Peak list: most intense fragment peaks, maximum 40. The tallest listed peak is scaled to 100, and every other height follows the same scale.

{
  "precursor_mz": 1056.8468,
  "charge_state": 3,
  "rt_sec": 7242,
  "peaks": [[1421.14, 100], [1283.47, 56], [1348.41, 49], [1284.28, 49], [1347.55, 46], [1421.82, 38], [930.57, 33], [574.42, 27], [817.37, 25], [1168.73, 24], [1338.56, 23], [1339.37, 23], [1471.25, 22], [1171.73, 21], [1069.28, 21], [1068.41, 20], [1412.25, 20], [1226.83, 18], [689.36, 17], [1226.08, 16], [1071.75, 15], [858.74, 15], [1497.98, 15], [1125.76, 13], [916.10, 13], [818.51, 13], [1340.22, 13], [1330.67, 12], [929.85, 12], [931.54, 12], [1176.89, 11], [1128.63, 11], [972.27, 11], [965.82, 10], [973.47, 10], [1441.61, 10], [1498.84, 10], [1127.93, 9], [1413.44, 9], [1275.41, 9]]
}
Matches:
1. DNVFQNDSIFTGDRSEATIQLQDGTQIR - 99%
Modifications: none | Molecular formula: C133H210N40O50 | Calculated mass: 3167.5119 Da | Precursor mass error: +2.1 ppm | Matched intensity: 59% | Bonds covered: 15 of 27 | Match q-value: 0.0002 | Protein: FecR protein domain-containing protein (B9G79_07185, A0A1Z3N7B9) | Position in protein: 71-98 | Residues the ladder does not order: D1-V3, S8-I9, F10-G12, R14-T18, I19-Q20, G24-Q26
Matched peaks: 574.42 [y_5]; 689.36 [y_6]; 817.37 [y_7]; 818.51 [y_7 M+1]; 858.74 [y_15²⁺]; 916.10 [y_16²⁺]; 930.57 [y_8]; 931.54 [y_8 M+1]; 1068.41 [y_19²⁺]; 1168.73 [y_21²⁺]; 1171.73 [y_10]; 1176.89 [b_21²⁺]; 1226.08 [y_22²⁺]; 1283.47 [y_23²⁺]; 1338.56 [b_12]; 1339.37 [b_12 M+1]; 1347.55 [y_24²⁺]; 1421.14 [y_25²⁺]; 1441.61 [b_26²⁺]; 1497.98 [b_27²⁺]

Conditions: Proteolysis was carried out with trypsin. Fragmentation by CID. Fragments were measured at unit resolution, so match them within 0.5 m/z.